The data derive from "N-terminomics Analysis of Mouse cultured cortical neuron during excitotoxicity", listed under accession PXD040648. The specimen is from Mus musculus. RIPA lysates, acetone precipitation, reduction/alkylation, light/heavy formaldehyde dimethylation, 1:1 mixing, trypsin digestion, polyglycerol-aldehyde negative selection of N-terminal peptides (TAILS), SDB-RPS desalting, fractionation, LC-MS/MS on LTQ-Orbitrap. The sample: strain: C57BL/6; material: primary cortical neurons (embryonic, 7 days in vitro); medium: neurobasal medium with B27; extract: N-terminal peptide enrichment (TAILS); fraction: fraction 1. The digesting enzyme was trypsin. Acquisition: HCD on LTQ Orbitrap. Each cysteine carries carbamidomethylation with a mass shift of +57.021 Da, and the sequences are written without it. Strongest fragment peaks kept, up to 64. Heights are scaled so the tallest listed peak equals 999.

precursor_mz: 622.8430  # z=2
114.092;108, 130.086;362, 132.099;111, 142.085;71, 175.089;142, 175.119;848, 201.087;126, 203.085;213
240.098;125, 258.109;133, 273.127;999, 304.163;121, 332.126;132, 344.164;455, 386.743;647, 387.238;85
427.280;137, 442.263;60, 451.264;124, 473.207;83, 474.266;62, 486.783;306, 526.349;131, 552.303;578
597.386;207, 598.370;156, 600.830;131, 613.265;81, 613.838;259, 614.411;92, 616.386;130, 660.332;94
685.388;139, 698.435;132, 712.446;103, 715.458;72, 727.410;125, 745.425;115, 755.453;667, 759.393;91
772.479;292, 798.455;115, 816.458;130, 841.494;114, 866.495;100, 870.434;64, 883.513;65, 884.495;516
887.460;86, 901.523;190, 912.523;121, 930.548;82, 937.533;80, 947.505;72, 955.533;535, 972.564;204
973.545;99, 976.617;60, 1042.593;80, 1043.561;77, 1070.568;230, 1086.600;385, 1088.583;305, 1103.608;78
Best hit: (ac)-VMAEGTAVLRR
ID confidence: almost certain
Lower-ranked matches: none found
Mods: acetylation on the N-terminus
Calculated monoisotopic mass: 1243.6707 Da
Share of listed intensity explained: 70%
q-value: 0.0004
Protein: MOB-like protein phocein (Mob4, Q6PEB6)
Location: 2-12
Organism: Mus musculus
Explained peaks: 114.092 [a1], 142.085 [b1], 175.089 [int. MA-CO], 175.119 [y1], 201.087 [int. AE], 203.085 [int. MA], 240.098 [int. AEG-H2O], 258.109 [int. AEG], 273.127 [b2], 332.126 [int. MAE], 344.164 [b3], 386.743 [y7++], 427.280 [y3-NH3], 442.263 [y8-H2O++], 451.264 [y8++], 473.207 [b4], 486.783 [y9++], 526.349 [y4-NH3], 552.303 [y10++], 597.386 [y5-NH3], 613.265 [b6-H2O], 613.838 [precursor-H2O++], 614.411 [y5], 698.435 [y6-NH3], 715.458 [y6], 755.453 [y7-NH3], 772.479 [y7], 883.513 [y8-H2O], 884.495 [y8-NH3], 901.523 [y8], 955.533 [y9-NH3], 972.564 [y9], 1070.568 [b10], 1103.608 [y10]